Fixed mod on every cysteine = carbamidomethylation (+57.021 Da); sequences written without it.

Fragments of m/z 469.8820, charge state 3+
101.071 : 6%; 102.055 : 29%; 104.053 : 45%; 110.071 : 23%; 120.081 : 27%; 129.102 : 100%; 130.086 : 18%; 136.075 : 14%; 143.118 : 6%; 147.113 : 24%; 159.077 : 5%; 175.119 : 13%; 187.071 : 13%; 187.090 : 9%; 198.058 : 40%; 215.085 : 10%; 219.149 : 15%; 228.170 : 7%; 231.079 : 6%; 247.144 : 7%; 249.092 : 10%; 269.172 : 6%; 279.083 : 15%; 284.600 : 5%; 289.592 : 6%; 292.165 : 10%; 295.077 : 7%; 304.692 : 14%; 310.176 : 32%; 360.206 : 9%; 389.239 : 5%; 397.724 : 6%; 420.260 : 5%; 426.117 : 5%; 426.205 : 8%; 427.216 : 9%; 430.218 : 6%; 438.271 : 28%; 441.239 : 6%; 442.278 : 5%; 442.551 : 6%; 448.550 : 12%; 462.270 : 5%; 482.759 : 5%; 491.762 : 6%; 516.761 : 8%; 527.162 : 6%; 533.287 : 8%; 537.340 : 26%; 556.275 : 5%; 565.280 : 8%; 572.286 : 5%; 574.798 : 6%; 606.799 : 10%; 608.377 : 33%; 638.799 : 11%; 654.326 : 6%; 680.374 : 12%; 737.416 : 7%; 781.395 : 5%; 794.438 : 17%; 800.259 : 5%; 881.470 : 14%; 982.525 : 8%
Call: MM(ox)M(ox)TSGEAVKYK 0.65; or M(ox)MM(ox)TSGEAVKYK 0.30
Interpreted peaks (first sequence): 147.113 y1+, 310.176 y2+, 438.271 y3+, 537.340 y4+, 269.172 y4++, 608.377 y5+, 304.692 y5++, 737.416 y6+, 794.438 y7+, 397.724 y7++, 881.470 y8+, 441.239 y8++, 982.525 y9+, 491.762 y9++, 565.280 y10++, 638.799 y11++, 426.205 y11+++, 279.083 b2+, 426.117 b3+, 527.162 b4+, 800.259 b7+, 129.102 y1-H2O+, 130.086 y1-NH3+, 292.165 y2-H2O+, 420.260 y3-H2O+, 360.206 y6-H2O++, 482.759 y9-H2O++, 533.287 y10-CH4SO++, 556.275 y10-H2O++, 606.799 y11-CH4SO++, 215.085 b2-CH4SO+, 448.550 prec-CH4SO+++, 159.077 int(GE-CO), 187.071 int(GE), 228.170 int(VK), 231.079 int(M(ox)T-H2O), 249.092 int(M(ox)T), 295.077 int(M(ox)M(ox)), 462.270 int(AVKY), 102.055 E immonium, 104.053 M immonium, 136.075 Y immonium

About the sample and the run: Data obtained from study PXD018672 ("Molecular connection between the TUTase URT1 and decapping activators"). The analysed material came from Arabidopsis thaliana.